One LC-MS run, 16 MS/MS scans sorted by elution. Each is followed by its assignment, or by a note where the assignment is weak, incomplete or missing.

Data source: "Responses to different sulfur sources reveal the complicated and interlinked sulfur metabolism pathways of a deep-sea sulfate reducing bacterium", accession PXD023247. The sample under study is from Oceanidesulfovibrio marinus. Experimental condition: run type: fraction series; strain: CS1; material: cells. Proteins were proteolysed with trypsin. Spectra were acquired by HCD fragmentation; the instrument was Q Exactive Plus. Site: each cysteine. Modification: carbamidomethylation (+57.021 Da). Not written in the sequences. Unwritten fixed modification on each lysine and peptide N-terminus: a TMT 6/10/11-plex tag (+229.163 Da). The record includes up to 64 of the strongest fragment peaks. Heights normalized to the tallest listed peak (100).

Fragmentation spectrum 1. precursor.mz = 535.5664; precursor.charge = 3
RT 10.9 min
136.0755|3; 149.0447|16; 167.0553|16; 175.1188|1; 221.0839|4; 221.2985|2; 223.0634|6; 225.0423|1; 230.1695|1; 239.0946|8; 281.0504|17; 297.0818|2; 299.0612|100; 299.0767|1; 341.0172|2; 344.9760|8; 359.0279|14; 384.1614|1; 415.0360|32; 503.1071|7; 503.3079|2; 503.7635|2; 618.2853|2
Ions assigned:
175.1188 → y1
384.1614 → y7++
618.2853 → b5
136.0755 → imm. Y
230.1695 → cleaved tag
Top hit: GGCGGYGPGM[Oxidation]M[Oxidation]GSR (confidence 60%) or none of these (confidence 40%)

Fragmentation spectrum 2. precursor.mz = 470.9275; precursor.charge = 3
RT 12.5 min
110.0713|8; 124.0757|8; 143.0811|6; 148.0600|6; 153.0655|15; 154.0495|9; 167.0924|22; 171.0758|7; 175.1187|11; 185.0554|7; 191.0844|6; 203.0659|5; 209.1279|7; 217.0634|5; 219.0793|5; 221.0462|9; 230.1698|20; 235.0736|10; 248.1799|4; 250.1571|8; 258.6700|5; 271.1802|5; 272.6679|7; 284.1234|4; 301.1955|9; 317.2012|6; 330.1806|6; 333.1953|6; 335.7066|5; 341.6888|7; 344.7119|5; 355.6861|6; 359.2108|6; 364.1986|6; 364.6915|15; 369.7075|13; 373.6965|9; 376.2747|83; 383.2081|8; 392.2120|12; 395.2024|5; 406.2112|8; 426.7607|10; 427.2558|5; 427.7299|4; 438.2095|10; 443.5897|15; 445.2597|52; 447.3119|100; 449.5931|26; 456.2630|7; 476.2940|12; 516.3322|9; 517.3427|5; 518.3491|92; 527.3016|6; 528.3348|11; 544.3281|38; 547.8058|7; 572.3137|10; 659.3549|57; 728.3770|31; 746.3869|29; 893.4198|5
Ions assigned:
376.2747 → y1
447.3119 → y2
518.3491 → y3
333.1953 → y4++
317.2012 → b1
445.2597 → b2
544.3281 → b3
659.3549 → b4
746.3869 → b5
893.4198 → b6
301.1955 → y4-CH4SO++
527.3016 → b3-NH3
728.3770 → b5-H2O
516.3322 → a3
449.5931 → precursor-CH4SO+++
143.0811 → internal AA
185.0554 → internal DS-H2O
191.0844 → internal M[Oxidation]A-CO
203.0659 → internal DS
217.0634 → internal SM[Oxidation]-H2O
219.0793 → internal M[Oxidation]A
235.0736 → internal SM[Oxidation]
230.1698 → cleaved tag
Top hit: SQVDSM[Oxidation]AAK (confidence 99%)
Formula: C53[13C]8H105N13[15N]2O20S; Intensity explained: 64%; Bond coverage: 8 of 8

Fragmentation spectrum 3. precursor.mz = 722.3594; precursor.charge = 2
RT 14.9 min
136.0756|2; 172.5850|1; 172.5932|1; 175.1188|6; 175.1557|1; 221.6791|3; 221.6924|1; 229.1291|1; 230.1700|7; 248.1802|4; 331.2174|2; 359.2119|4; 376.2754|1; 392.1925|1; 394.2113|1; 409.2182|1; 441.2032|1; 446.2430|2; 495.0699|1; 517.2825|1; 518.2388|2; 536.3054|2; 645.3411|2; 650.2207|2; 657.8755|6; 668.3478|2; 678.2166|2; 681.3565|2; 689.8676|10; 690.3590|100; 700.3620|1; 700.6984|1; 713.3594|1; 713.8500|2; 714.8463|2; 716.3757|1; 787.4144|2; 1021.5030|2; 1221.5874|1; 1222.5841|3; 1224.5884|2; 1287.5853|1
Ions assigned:
175.1188 → y1
409.2182 → y3
359.2119 → b1
446.2430 → b2
517.2825 → b3
645.3411 → b4
716.3757 → b5
787.4144 → b6
229.1291 → y2-NH3
392.1925 → y3-NH3
1021.5030 → y10-CH4SO
331.2174 → a1
690.3590 → precursor-CH4SO++
713.8500 → precursor-NH3++
136.0756 → imm. Y
230.1700 → cleaved tag
Top hit: ESAQAAM[Oxidation]TYAR (confidence 90%)
Formula: C57[13C]4H99N16[15N]O21S; Intensity explained: 70%; Bond coverage: 8 of 10

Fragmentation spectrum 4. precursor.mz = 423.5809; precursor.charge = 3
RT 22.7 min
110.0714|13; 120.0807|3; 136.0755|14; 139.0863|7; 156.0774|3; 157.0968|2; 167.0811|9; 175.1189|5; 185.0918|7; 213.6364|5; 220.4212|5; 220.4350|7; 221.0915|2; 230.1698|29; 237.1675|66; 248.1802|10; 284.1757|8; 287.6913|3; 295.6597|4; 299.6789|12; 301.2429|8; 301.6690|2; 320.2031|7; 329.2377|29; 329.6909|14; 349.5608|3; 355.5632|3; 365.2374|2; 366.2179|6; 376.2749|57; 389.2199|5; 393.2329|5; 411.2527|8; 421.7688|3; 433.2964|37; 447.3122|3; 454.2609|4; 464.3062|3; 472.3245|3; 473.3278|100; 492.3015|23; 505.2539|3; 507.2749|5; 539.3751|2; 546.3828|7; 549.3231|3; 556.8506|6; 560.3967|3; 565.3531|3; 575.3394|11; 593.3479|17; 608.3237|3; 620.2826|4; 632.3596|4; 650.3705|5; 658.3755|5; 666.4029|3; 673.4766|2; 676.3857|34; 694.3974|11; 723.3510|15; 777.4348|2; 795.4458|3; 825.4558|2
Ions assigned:
376.2749 → y1
433.2964 → y2
546.3828 → y3
393.2329 → b1
507.2749 → b2
608.3237 → b3
723.3510 → b4
365.2374 → a1
136.0755 → imm. Y
230.1698 → cleaved tag
Top hit: YNTDIGK (confidence 98%)
Formula: C51[13C]8H95N11[15N]2O17; Intensity explained: 25%; Bond coverage: 6 of 6

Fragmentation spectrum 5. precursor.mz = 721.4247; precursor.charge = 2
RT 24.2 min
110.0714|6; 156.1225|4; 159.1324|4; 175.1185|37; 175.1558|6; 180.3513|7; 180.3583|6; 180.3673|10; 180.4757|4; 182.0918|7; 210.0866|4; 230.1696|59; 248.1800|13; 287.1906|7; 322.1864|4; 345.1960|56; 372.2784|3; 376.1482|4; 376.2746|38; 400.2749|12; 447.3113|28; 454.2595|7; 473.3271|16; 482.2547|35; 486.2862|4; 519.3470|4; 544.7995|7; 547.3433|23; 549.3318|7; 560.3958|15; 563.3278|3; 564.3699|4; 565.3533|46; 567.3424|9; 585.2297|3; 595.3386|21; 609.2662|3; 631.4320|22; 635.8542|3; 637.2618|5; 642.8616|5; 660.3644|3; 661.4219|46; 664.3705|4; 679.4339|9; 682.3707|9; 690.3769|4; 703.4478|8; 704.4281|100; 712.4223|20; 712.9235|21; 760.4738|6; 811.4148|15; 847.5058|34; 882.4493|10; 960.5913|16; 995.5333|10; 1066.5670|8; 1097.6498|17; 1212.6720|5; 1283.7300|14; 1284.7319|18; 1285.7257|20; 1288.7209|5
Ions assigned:
376.2746 → y1
447.3113 → y2
560.3958 → y3
631.4320 → y4
760.4738 → y5
847.5058 → y6
960.5913 → y7
1097.6498 → y8
549.3318 → y8++
345.1960 → b1
482.2547 → b2
595.3386 → b3
682.3707 → b4
811.4148 → b5
882.4493 → b6
995.5333 → b7
1066.5670 → b8
454.2595 → a2
567.3424 → a3
712.4223 → precursor-H2O++
110.0714 → imm. H
230.1696 → cleaved tag
712.9235 → precursor-H2O++ 13C
Top hit: DHLSEALAK (confidence 99%)
Formula: C58[13C]8H110N14[15N]2O19; Intensity explained: 49%; Bond coverage: 8 of 8

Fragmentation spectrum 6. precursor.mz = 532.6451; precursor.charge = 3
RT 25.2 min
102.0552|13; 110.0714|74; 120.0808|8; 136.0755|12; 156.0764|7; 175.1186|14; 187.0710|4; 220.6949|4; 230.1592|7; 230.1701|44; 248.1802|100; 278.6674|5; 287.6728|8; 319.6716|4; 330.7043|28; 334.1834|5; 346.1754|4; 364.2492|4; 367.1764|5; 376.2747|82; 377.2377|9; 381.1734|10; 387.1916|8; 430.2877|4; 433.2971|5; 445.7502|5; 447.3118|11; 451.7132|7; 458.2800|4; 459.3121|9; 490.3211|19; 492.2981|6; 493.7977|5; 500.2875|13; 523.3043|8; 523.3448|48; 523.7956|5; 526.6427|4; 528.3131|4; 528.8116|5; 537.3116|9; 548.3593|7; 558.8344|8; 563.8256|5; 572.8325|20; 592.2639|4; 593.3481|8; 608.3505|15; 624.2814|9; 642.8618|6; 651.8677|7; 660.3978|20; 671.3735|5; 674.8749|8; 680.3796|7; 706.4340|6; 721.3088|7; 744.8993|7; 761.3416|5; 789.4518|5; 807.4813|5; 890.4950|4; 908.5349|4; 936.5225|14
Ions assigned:
376.2747 → y1
523.3448 → y2
660.3978 → y3
330.7043 → y3++
789.4518 → y4
890.4950 → y5
445.7502 → y5++
430.2877 → b2
593.3481 → b3
706.4340 → b4
807.4813 → b5
936.5225 → b6
908.5349 → a6
526.6427 → precursor-H2O+++
102.0552 → imm. E
110.0714 → imm. H
120.0808 → imm. F
136.0755 → imm. Y
230.1701 → cleaved tag
Top hit: ISYLTEHFK (confidence 99%)
Formula: C70[13C]8H120N14[15N]2O19; Intensity explained: 48%; Bond coverage: 7 of 8

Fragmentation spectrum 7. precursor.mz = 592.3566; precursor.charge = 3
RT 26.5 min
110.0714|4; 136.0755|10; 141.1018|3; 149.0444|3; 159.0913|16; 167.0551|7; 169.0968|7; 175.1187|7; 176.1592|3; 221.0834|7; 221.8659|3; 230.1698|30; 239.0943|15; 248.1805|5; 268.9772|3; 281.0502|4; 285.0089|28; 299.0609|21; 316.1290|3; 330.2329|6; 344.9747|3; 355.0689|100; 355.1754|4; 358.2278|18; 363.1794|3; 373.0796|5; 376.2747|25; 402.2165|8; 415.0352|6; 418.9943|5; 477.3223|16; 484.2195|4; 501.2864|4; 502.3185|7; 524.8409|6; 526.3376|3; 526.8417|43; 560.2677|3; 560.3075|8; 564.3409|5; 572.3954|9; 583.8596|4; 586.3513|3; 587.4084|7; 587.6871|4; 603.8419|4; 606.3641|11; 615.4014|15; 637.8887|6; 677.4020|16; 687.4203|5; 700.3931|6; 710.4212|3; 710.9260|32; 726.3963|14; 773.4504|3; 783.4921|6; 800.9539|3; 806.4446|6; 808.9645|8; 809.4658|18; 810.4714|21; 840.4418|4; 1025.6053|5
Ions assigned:
376.2747 → y1
524.8409 → y5++
637.8887 → y7++
687.4203 → y8++
402.2165 → b2
501.2864 → b3
700.3931 → b9++
586.3513 → precursor-H2O+++
230.1698 → cleaved tag
Top hit: GDVPESLKDK (confidence 90%)
Formula: C70[13C]12H138N15[15N]3O24; Intensity explained: 14%; Bond coverage: 4 of 9

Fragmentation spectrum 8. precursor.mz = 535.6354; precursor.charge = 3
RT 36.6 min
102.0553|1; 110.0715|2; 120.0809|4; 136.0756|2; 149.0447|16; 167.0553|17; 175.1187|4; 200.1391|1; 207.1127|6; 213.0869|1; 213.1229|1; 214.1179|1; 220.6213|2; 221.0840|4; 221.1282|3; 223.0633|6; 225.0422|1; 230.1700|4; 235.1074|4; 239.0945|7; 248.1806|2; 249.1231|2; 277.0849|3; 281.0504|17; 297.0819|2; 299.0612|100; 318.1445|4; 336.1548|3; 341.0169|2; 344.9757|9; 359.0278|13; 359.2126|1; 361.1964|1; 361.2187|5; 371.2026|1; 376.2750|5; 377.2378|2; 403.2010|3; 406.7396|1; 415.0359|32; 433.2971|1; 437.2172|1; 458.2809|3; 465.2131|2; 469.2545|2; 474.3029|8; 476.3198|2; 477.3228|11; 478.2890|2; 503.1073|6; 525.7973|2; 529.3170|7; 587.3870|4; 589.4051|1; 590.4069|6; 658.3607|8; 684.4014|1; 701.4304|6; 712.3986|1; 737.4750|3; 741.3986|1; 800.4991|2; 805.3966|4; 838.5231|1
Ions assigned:
175.1187 → y1
361.2187 → y3
474.3029 → y4
587.3870 → y5
701.4304 → y6
800.4991 → y7
359.2126 → b1
458.2809 → b2
529.3170 → b3
658.3607 → b4
805.3966 → b5
684.4014 → y6-NH3
741.3986 → b5-CH4SO
102.0553 → imm. E
230.1700 → cleaved tag
Top hit: EVAEM[Oxidation]VNIISVR (confidence 90%)
Formula: C66[13C]4H122N17[15N]O22S; Intensity explained: 16%; Bond coverage: 10 of 11

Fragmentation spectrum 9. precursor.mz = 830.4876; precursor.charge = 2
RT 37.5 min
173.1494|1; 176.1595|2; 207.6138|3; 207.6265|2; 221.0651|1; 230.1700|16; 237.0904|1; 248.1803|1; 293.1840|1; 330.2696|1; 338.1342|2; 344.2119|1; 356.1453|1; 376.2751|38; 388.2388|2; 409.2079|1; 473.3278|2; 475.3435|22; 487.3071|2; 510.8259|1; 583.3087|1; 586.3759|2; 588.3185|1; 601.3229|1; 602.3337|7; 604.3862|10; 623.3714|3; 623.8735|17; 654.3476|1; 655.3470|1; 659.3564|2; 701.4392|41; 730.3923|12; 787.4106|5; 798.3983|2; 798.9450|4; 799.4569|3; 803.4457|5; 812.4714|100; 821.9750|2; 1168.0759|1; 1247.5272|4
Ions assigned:
376.2751 → y1
588.3185 → b4
586.3759 → y3-NH3
388.2388 → a2
821.9750 → precursor-NH3++
230.1700 → cleaved tag
Top hit: GETAINELNLK (confidence 60%) or none of these (confidence 40%)

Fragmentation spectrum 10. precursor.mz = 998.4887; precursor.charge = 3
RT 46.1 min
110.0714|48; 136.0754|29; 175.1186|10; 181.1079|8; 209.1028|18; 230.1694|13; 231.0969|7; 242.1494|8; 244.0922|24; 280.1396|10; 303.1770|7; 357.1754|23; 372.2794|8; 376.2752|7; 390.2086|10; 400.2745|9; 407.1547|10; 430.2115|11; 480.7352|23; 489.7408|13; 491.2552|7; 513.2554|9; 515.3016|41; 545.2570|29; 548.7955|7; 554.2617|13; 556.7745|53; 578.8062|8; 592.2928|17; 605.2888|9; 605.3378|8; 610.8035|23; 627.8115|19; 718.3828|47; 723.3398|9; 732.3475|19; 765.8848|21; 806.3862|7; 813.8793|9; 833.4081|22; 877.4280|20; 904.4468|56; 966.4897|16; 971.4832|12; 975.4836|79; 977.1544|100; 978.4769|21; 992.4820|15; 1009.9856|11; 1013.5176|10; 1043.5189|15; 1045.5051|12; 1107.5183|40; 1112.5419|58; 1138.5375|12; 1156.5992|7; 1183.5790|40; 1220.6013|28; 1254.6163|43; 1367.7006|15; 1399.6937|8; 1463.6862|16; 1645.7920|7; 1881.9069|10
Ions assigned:
175.1186 → y1
303.1770 → y3
390.2086 → y4
491.2552 → y5
718.3828 → y7
833.4081 → y8
904.4468 → y9
975.4836 → y10
1112.5419 → y11
556.7745 → y11++
1183.5790 → y12
592.2928 → y12++
1254.6163 → y13
627.8115 → y13++
1367.7006 → y14
765.8848 → y15++
1645.7920 → y16
400.2745 → b2
515.3016 → b3
806.3862 → b6
877.4280 → b7
978.4769 → b8
1107.5183 → b9
1220.6013 → b10
1463.6862 → b12
1881.9069 → b16
1009.9856 → b17++
1045.5051 → b18++
1138.5375 → b20++
1043.5189 → b9-CH4SO
1156.5992 → b10-CH4SO
1399.6937 → b12-CH4SO
372.2794 → a2
977.1544 → precursor-CH4SO+++
992.4820 → precursor-H2O+++
181.1079 → internal AH-CO
209.1028 → internal AH
231.0969 → internal TE
242.1494 → internal IQ
244.0922 → internal QD
280.1396 → internal AAH
357.1754 → internal IQD
407.1547 → internal QDY
110.0714 → imm. H
136.0754 → imm. Y
230.1694 → cleaved tag
Top hit: GIDGM[Oxidation]SATEIQDYLAAHAADLNTSAGR (confidence 99%)
Formula: C122[13C]4H202N35[15N]O46S; Intensity explained: 82%; Bond coverage: 21 of 26

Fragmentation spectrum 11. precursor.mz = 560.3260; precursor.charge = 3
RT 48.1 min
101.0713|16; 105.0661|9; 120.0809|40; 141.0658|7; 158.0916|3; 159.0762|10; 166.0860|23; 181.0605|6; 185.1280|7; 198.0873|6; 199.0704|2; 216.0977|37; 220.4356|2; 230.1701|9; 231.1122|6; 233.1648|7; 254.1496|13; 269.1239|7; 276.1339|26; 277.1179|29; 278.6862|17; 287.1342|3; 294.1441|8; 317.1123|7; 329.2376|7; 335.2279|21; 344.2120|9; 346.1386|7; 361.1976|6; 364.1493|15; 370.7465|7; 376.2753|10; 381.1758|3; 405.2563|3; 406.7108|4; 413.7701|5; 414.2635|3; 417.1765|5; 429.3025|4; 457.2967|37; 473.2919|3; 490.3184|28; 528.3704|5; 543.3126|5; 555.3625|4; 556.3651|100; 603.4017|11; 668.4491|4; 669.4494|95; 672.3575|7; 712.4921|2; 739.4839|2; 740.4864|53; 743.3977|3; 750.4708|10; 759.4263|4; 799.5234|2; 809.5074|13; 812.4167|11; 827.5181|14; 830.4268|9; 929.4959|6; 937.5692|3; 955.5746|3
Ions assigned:
376.2753 → y1
490.3184 → y2
603.4017 → y3
750.4708 → y4
329.2376 → b1
672.3575 → b4
743.3977 → b5
830.4268 → b6
929.4959 → b7
473.2919 → y2-NH3
812.4167 → b6-H2O
120.0809 → imm. F
230.1701 → cleaved tag
Top hit: VPMDASVFINK (confidence 99%)
Formula: C71[13C]8H129N15[15N]2O20S; Intensity explained: 18%; Bond coverage: 8 of 10

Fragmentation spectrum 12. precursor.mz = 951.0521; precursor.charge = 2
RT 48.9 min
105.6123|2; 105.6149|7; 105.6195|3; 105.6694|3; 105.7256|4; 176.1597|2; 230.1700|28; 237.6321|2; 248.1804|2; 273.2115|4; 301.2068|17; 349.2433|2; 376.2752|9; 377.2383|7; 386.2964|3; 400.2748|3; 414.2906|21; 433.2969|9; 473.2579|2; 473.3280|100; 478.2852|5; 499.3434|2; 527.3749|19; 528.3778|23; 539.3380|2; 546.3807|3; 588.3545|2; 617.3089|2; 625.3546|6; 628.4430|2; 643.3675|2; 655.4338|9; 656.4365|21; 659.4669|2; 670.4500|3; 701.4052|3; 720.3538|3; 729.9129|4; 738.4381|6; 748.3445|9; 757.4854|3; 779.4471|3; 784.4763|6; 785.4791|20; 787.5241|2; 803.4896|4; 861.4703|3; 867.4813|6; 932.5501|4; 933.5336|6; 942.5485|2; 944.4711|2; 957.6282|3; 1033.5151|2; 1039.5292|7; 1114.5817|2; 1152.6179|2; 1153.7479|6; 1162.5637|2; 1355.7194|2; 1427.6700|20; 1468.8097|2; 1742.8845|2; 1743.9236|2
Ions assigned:
376.2752 → y1
433.2969 → y2
546.3807 → y3
659.4669 → y4
787.5241 → y5
957.6282 → y7
1153.7479 → y9
779.4471 → y13++
473.2579 → b3
617.3089 → b5
748.3445 → b6
944.4711 → b8
1114.5817 → b10
1355.7194 → b12
1468.8097 → b13
720.3538 → a6
230.1700 → cleaved tag
Top hit: GGESGMPVGLQLIGK (confidence 90%)
Formula: C78[13C]8H147N19[15N]2O24S; Intensity explained: 19%; Bond coverage: 10 of 14
Further peaks fit a co-eluting peptide: FTFIEGDICDPK/2 at m/z 950.50, with y2 473.3280, b2 478.2852, y3 588.3545, b3 625.3546, b4 738.4381, y5 861.4703, b5 867.4813, y7 1033.5151, b7 1039.5292, b8 1152.6179, y8 1162.5637, b10 1427.6700

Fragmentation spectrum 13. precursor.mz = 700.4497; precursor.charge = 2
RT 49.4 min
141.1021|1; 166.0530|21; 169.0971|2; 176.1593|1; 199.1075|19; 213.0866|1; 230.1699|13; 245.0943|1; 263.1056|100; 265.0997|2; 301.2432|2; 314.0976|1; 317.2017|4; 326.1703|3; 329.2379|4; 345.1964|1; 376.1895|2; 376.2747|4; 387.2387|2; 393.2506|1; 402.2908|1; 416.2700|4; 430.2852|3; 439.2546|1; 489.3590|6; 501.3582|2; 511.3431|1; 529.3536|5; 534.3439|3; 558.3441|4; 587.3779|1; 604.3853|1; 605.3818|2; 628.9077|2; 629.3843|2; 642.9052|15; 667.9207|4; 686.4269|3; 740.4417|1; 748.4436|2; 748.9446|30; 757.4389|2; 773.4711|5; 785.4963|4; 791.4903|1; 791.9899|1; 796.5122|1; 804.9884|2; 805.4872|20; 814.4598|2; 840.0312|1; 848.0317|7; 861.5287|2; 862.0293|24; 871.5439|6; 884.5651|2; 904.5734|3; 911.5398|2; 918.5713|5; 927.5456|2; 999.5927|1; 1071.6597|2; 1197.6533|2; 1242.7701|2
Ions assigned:
376.2747 → y1
489.3590 → y2
604.3853 → y3
871.5439 → y6
1071.6597 → y8
329.2379 → b1
416.2700 → b2
529.3536 → b3
796.5122 → b6
911.5398 → b7
511.3431 → b3-H2O
301.2432 → a1
501.3582 → a3
230.1699 → cleaved tag
Top hit: VSLPGLDLK (confidence 90%)
Formula: C59[13C]8H116N12[15N]2O17; Intensity explained: 14%; Bond coverage: 6 of 8
Further peaks fit a co-eluting peptide: ELTLVVDESLPAAGTK/3 at m/z 701.08, with y3 534.3439, y4 605.3818, b4 686.4269, y6 773.4711, b5 785.4963, b6 884.5651, b7 999.5927

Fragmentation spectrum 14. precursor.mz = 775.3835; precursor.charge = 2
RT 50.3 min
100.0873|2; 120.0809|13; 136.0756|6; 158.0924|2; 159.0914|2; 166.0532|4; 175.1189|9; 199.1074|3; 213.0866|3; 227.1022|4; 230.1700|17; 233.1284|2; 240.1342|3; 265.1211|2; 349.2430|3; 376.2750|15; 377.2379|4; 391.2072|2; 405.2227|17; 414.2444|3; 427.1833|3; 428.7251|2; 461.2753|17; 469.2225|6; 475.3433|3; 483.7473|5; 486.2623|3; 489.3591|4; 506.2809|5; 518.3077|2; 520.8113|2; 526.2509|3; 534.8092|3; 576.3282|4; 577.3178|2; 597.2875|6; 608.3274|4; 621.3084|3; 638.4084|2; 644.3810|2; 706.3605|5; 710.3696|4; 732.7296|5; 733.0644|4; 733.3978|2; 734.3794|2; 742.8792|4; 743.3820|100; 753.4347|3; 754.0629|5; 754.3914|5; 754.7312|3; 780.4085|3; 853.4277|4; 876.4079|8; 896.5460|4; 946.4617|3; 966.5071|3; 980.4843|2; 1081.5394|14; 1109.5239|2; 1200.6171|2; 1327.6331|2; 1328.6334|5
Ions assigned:
175.1189 → y1
469.2225 → y3
377.2379 → b1
506.2809 → b2
577.3178 → b3
706.3605 → b4
853.4277 → b5
966.5071 → b6
1081.5394 → b7
158.0924 → y1-NH3
405.2227 → y3-CH4SO
780.4085 → y6-CH4SO
980.4843 → y8-CH4SO
1109.5239 → y9-CH4SO
349.2430 → a1
743.3820 → precursor-CH4SO++
120.0809 → imm. F
230.1700 → cleaved tag
Top hit: FEAEFLDFM[Oxidation]R (confidence 99%)
Formula: C69[13C]4H105N14[15N]O20S; Intensity explained: 54%; Bond coverage: 8 of 9

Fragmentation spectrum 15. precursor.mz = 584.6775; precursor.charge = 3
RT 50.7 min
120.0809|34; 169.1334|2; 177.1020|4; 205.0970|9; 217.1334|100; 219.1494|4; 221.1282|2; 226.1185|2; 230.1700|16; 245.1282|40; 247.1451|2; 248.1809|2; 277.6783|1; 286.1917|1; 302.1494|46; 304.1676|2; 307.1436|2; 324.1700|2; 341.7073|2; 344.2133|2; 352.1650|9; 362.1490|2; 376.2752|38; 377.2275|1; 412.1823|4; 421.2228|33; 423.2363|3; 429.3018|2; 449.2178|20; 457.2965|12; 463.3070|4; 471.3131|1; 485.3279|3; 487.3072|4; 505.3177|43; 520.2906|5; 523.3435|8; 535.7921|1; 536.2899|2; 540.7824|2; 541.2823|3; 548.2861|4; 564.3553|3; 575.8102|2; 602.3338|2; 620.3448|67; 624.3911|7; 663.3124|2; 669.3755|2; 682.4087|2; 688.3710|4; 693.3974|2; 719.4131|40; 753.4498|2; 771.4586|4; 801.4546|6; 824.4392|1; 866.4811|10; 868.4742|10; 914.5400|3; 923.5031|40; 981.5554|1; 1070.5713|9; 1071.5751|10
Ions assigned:
376.2752 → y1
523.3435 → y2
624.3911 → y3
771.4586 → y4
344.2133 → b1
457.2965 → b2
682.4087 → b4
753.4498 → b5
868.4742 → b6
981.5554 → b7
377.2275 → y4-H2O++
429.3018 → a2
120.0809 → imm. F
230.1700 → cleaved tag
Top hit: NIPQADIFTFK (confidence 99%)
Formula: C77[13C]8H132N16[15N]2O21; Intensity explained: 20%; Bond coverage: 9 of 10

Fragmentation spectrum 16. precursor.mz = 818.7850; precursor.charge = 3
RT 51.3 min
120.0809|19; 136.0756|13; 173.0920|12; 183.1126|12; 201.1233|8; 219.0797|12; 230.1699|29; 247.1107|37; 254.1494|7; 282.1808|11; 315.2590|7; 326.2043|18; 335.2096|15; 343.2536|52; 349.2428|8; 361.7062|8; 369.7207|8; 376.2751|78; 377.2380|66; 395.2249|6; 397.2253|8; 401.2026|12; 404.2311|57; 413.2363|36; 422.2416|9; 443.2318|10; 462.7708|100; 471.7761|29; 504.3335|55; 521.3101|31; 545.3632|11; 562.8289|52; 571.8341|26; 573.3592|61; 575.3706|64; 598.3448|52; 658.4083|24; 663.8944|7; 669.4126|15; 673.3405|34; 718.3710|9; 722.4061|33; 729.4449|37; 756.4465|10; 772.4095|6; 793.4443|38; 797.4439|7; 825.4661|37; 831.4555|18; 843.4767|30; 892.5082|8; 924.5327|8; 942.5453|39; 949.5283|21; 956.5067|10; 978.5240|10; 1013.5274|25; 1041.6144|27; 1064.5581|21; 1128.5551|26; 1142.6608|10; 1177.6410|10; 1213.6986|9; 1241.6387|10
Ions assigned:
376.2751 → y1
504.3335 → y2
575.3706 → y3
722.4061 → y4
361.7062 → y4++
793.4443 → y5
397.2253 → y5++
956.5067 → y6
1013.5274 → y7
1128.5551 → y8
1241.6387 → y9
343.2536 → b1
669.4126 → b5
756.4465 → b6
843.4767 → b7
942.5453 → b8
1041.6144 → b9
1142.6608 → b10
1213.6986 → b11
658.4083 → y4-CH4SO
729.4449 → y5-CH4SO
892.5082 → y6-CH4SO
949.5283 → y7-CH4SO
1064.5581 → y8-CH4SO
1177.6410 → y9-CH4SO
825.4661 → b7-H2O
924.5327 → b8-H2O
315.2590 → a1
797.4439 → precursor-CH4SO+++
401.2026 → internal TALD
136.0756 → imm. Y
230.1699 → cleaved tag
Top hit: IPGTASSVVTALDGYAM[Oxidation]AQK (confidence 99%)
Formula: C102[13C]8H182N24[15N]2O34S; Intensity explained: 50%; Bond coverage: 16 of 19